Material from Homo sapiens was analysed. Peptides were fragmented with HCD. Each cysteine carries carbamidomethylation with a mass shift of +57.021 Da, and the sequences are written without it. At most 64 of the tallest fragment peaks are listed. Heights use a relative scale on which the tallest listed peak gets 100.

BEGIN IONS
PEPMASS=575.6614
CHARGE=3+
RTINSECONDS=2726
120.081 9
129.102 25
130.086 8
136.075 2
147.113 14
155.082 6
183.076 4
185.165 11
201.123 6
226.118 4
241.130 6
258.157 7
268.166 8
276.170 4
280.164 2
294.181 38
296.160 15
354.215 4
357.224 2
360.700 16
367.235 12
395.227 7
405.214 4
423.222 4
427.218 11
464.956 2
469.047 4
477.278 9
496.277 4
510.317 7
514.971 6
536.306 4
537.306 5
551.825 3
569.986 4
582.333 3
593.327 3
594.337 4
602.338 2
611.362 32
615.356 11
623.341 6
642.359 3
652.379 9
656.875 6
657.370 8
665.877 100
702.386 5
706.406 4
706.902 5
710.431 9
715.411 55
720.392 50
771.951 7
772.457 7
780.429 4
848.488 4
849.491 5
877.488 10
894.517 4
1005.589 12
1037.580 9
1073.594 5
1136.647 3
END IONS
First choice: (pyro)-QALVTRPQKPSLEFK, 99%
PTMs: cyclisation to pyroglutamate on the N-terminus
Theoretical neutral mass: 1723.9621 Da
Error: +0.2 ppm
Matched intensity: 84%
From protein: Adrenocortical dysplasia protein homolog (ACD, Q96AP0)
Taxon: Homo sapiens
Residues whose order the peaks leave open: Q1-A2, P7-Q8
Labelled peaks:
  120.081 immonium F
  129.102 y1-H2O
  130.086 y1-NH3
  147.113 y1
  155.082 a2
  183.076 b2
  201.123 VT internal
  226.118 PQ internal
  258.157 TR internal
  268.166 a3
  276.170 y2-H2O
  294.181 y2
  296.160 b3
  354.215 PQK internal
  357.224 VTR internal
  360.700 y6(2+)
  367.235 a4
  395.227 b4
  405.214 y3-H2O
  423.222 y3
  427.218 PSLE internal
  477.278 y12(3+)
  496.277 b5
  510.317 RPQK internal
  514.971 y13(3+)
  536.306 y4
  537.306 y9(2+)
  551.825 b10(2+)
  569.986 parent-NH3(3+)
  615.356 y10(2+)
  623.341 y5
  652.379 b6
  656.875 y11-H2O(2+)
  657.370 y11-NH3(2+)
  665.877 y11(2+)
  702.386 y6-H2O
  706.406 y12-H2O(2+)
  706.902 y12-NH3(2+)
  715.411 y12(2+)
  720.392 y6
  771.951 y13(2+)
  772.457 y13(2+)+i
  848.488 y7
  849.491 a8
  877.488 b8
  1005.589 b9
  1073.594 y9